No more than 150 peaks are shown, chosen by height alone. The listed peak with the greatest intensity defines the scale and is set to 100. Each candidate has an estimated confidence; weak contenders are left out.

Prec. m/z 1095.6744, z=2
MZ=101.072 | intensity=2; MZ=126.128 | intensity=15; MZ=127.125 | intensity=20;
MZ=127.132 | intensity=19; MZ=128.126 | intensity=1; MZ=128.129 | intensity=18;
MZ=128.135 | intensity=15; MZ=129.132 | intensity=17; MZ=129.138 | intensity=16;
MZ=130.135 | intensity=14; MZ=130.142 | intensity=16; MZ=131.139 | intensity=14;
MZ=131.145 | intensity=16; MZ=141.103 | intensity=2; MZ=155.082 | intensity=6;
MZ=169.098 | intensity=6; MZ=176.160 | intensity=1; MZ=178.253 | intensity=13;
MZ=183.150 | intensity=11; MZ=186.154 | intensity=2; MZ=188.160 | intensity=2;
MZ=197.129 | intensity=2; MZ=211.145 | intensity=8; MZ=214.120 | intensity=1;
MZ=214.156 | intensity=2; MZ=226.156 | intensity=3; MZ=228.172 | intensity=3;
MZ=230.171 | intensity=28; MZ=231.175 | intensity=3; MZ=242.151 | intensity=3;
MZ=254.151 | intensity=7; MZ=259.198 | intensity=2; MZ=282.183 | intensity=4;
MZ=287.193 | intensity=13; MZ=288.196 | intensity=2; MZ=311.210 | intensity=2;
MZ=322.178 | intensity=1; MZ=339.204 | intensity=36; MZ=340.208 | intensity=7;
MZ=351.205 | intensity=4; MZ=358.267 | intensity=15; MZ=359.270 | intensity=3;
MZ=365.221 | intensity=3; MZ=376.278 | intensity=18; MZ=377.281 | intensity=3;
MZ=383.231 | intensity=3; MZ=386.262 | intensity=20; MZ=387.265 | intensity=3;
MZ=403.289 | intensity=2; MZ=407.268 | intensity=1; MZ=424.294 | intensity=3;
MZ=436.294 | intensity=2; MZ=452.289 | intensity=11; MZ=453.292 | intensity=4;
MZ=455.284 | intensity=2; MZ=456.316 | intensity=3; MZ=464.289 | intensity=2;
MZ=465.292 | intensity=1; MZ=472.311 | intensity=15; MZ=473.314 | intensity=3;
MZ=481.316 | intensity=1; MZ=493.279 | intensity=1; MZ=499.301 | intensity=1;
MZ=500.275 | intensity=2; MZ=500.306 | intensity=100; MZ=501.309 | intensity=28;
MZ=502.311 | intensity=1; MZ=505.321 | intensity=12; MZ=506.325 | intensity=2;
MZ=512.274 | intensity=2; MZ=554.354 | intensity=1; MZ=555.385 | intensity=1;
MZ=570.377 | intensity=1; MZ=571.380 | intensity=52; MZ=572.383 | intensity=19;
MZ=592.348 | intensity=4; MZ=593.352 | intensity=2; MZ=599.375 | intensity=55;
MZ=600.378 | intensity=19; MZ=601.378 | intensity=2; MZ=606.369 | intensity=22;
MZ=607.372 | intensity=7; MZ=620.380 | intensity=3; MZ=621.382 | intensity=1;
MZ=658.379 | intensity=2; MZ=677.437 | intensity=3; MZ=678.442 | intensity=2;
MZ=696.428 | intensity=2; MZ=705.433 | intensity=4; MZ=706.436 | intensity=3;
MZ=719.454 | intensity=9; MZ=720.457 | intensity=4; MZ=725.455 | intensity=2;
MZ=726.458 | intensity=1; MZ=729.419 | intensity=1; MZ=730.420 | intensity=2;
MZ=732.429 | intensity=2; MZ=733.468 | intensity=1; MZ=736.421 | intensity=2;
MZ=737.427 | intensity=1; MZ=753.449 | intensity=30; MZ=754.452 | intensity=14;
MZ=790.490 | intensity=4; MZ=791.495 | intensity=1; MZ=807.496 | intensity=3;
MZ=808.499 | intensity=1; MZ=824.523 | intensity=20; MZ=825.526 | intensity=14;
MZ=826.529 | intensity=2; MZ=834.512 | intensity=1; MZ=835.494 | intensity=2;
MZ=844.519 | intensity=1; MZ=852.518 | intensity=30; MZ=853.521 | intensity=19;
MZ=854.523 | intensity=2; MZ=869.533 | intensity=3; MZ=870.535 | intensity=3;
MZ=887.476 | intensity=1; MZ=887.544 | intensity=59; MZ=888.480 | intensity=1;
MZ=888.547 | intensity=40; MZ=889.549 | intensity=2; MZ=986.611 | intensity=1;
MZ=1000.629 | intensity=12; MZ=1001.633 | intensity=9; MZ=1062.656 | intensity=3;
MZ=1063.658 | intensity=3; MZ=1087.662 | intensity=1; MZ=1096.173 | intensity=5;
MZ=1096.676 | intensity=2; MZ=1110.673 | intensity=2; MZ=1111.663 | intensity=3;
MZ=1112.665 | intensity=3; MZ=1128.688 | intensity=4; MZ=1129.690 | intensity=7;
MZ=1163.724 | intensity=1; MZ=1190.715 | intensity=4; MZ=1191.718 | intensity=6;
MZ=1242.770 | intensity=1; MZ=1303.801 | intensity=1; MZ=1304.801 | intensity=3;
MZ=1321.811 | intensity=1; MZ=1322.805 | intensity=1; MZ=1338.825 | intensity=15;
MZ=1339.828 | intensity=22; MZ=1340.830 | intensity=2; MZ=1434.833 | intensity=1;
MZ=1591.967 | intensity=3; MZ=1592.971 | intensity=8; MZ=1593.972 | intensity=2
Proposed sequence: (+229.16)-GVNVPGVPIQLPAITEK(+229.16) (very strong, 99%)
Theoretical neutral mass: 2189.3189 Da
Precursor mass error: +7.0 ppm
Matched intensity: 90%
Backbone bonds with an ion: 15 of 16
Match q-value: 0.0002
Protein match: Pyruvate kinase (Dhaf_2755, B8FWG8)
Residues whose order the peaks leave open: P8-I9
Ions assigned: 376.278 = y1 | 505.321 = y2 | 606.369 = y3 | 719.454 = y4 | 790.490 = y5 | 887.544 = y6 | 1000.629 = y7 | 1128.688 = y8 | 1338.825 = y10 | 1591.967 = y13 | 287.193 = b1 | 386.262 = b2 | 500.306 = b3 | 599.375 = b4 | 696.428 = b5 | 753.449 = b6 | 852.518 = b7 | 1062.656 = b9 | 1190.715 = b10 | 1303.801 = b11 | 869.533 = y6-H2O | 1110.673 = y8-H2O | 1111.663 = y8-NH3 | 1321.811 = y10-NH3 | 736.421 = b6-NH3 | 834.512 = b7-H2O | 835.494 = b7-NH3 | 259.198 = a1 | 358.267 = a2 | 472.311 = a3 | 571.380 = a4 | 725.455 = a6 | 824.523 = a7 | 141.103 = int(PA-CO) | 155.082 = int(PG) | 169.098 = int(PA) | 183.150 = int(PI-CO) | 197.129 = int(VP) | 211.145 = int(PI) | 214.120 = int(VN) | 214.156 = int(IQ-CO) | 242.151 = int(IQ) | 254.151 = int(VPG) | 282.183 = int(LPA) | 339.204 = int(PIQ) | 351.205 = int(PGVP) | 383.231 = int(PAIT) | 452.289 = int(PIQL) | 464.289 = int(PGVPI) | 512.274 = int(PAITE) | 592.348 = int(PGVPIQ) | 620.380 = int(PIQLPA) | 101.072 = immonium Q | 230.171 = tag ion | 126.128 = reporter ion | 127.125 = reporter ion | 127.132 = reporter ion | 128.126 = reporter ion | 128.129 = reporter ion | 128.135 = reporter ion | 129.132 = reporter ion | 129.138 = reporter ion | 130.135 = reporter ion | 130.142 = reporter ion | 131.139 = reporter ion | 131.145 = reporter ion | 231.175 = tag ion 13C | 288.196 = b1 13C | 340.208 = int(PIQ) 13C | 359.270 = a2 13C | 377.281 = y1 13C | 387.265 = b2 13C | 453.292 = int(PIQL) 13C | 465.292 = int(PGVPI) 13C | 473.314 = a3 13C | 501.309 = b3 13C | 502.311 = b3 13C2 | 506.325 = y2 13C | 572.383 = a4 13C | 593.352 = int(PGVPIQ) 13C | 600.378 = b4 13C | 601.378 = b4 13C2 | 607.372 = y3 13C | 621.382 = int(PIQLPA) 13C | 720.457 = y4 13C | 726.458 = a6 13C | 737.427 = b6-NH3 13C | 754.452 = b6 13C | 791.495 = y5 13C | 825.526 = a7 13C | 826.529 = a7 13C2 | 853.521 = b7 13C | 854.523 = b7 13C2 | 870.535 = y6-H2O 13C | 888.547 = y6 13C | 889.549 = y6 13C2 | 1001.633 = y7 13C | 1063.658 = b9 13C | 1112.665 = y8-NH3 13C | 1322.805 = y10-NH3 13C | 1339.828 = y10 13C | 1340.830 = y10 13C2

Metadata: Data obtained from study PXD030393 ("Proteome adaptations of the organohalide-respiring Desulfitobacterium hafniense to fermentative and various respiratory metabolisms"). Organism of origin: Desulfitobacterium hafniense DCB-2. Desulfitobacterium hafniense strain DCB-2 was grown in six conditions (pyruvate fermentation and five respiratory combinations of electron donors: pyruvate, lactate, H2; and acceptors: fumarate, the organohalide 3-chloro-4-hydroxyphenylacetate) to identify proteins linked to each energy metabolism. Triplicate cultures (18 samples) were split over two TMT10plex sets with a pooled bridge channel, each set fractionated into 12 OFF-Gel fractions. The sample: strain: DCB-2; material: cells; extract: OFF-Gel peptide fraction; fraction: 07. The sample was digested using trypsin. Precursors were fragmented using HCD; instrument: Orbitrap Fusion Lumos.